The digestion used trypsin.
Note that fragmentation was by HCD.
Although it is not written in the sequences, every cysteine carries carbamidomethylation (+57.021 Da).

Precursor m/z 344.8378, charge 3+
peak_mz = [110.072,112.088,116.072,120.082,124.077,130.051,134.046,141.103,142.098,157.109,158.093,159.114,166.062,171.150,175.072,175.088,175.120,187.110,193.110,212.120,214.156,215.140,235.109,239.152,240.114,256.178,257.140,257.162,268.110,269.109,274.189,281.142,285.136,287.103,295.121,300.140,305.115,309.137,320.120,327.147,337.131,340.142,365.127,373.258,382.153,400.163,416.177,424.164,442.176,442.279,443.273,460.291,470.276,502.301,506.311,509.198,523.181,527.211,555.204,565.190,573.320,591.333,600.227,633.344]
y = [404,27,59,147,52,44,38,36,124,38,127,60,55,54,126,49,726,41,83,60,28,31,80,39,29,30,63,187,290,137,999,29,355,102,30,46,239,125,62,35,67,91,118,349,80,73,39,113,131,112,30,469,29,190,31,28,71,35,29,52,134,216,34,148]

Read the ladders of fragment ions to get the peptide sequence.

The precursor at m/z 344.8378, charge 3+, has a neutral mass of 1031.492 Da.

Starting from water plus a proton (19.018), the y series reads from the C-terminus:
y1 175.120: +156.102 = R
y2 274.189: +99.069 = V
y3 373.258: +99.069 = V
y4 460.291: +87.033 = S
y5 591.333: +131.042 = M
Delta mass, final y ion to intact peptide (MH+): 441.17 = unidentified residues

Beginning at a proton (1.007), read the b ions from the N-terminus:
b? 305.115: +304.108 = unidentified residues
b? 442.176: +137.061 = H

Partial sequence: [304.108]HMSVVR.

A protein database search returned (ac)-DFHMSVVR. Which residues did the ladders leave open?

304.108 Da is (ac)-DF, whose residues add up to 304.106.
The whole peptide comes to 1031.486 Da, against 1031.492 measured.

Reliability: 0.99
Fragment annotation: immonium H = 110.07, immonium R-NH3 = 112.09, immonium F = 120.08, a1 = 130.05, y1-H2O = 157.11, y1-NH3 = 158.09, internal-SV-CO = 159.11, y1 = 175.12, internal-SV = 187.11, y2-H2O = 256.18, internal-FH-CO = 257.14, y2-NH3 = 257.16, internal-HM = 269.11, y2 = 274.19, internal-FH = 285.14, b2-H2O = 287.10, b2 = 305.12, y3 = 373.26, internal-FHM = 416.18, b3-H2O = 424.16, b3 = 442.18, y4-H2O = 442.28, y4 = 460.29, b4-H2O = 555.20, y5-H2O = 573.32, y5 = 591.33